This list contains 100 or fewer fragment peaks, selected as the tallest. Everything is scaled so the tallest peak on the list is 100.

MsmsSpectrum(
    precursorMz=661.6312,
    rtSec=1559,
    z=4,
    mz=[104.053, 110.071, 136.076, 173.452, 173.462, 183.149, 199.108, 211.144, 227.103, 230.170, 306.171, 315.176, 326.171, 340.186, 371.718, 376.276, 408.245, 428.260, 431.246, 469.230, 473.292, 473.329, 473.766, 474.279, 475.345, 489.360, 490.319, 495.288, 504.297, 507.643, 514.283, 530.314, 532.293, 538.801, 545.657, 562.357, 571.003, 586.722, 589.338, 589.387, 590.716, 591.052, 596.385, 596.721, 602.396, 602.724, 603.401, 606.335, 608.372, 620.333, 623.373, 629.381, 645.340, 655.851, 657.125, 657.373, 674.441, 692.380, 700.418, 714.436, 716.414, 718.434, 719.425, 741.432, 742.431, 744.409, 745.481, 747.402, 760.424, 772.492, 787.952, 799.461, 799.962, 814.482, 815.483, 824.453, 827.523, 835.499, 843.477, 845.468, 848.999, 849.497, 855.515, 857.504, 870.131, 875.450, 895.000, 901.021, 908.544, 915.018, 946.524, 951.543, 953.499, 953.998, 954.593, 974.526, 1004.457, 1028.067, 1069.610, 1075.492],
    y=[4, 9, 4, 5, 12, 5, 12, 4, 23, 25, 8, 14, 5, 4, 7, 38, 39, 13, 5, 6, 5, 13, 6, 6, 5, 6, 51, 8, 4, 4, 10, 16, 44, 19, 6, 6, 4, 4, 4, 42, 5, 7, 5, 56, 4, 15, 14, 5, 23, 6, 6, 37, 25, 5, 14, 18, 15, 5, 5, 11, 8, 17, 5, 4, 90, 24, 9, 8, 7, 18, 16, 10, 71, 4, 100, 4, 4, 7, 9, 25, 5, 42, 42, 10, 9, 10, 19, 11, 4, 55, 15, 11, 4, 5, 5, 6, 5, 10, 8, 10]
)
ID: [TMT6plex]-SNTPILVDGK[TMT6plex]DVMPEVNK[TMT6plex]
Confidence: near certain, 99%
Other contenders: none found
Modified residues: a TMT 6/10/11-plex tag on the N-terminus, a TMT 6/10/11-plex tag on K10 and a TMT 6/10/11-plex tag on K18; Formula: C108[13C]12H202N25[15N]3O35S; Theoretical neutral mass: 2642.4922 Da; Precursor error: +1.3 ppm; Matched intensity: 64%; Bonds covered: 13 of 17; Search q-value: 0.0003; Protein: Glucose-6-phosphate isomerase (GPI, P06744); Residues: 107-124; Protein's organism: Homo sapiens; Neutral mass: 2642.496 Da; Order not shown by the fragments: S1-N2, P4-I5, G9-D11
Annotation: 104.05 is immonium M; 183.15 is int PI-CO; 199.11 is int TP; 211.14 is int PI; 227.10 is int PE; 230.17 is whole tag; 326.17 is int PEV; 376.28 is y1; 408.25 is y5^2+; 431.25 is b2; 473.29 is y2-NH3; 473.77 is y6^2+; 490.32 is y2; 504.30 is a3; 514.28 is b3-H2O; 530.31 is int DGK[TMT6plex]; 532.29 is b3; 589.39 is y3; 629.38 is int VDGK[TMT6plex]; 645.34 is int DGK[TMT6plex]D; 657.13 is prec-H2O^4+; 657.37 is prec-NH3^4+; 700.42 is y4-H2O; 714.44 is a5; 718.43 is y4; 742.43 is b5; 787.95 is y10^2+; 799.96 is b11^2+; 815.48 is y5; 827.52 is a6; 845.47 is y11^2+; 849.50 is b12^2+; 855.52 is b6; 895.00 is y12^2+; 915.02 is b13^2+; 946.52 is y6; 951.54 is y13^2+; 1028.07 is b15^2+; 1069.61 is b8

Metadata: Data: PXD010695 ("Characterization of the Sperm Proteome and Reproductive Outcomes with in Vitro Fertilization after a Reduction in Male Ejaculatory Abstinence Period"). This sample is of Homo sapiens origin. The sample: material: sperm from semen; clinical group: normal. Cleaved with trypsin. How were the spectra acquired? On Orbitrap Fusion, using HCD.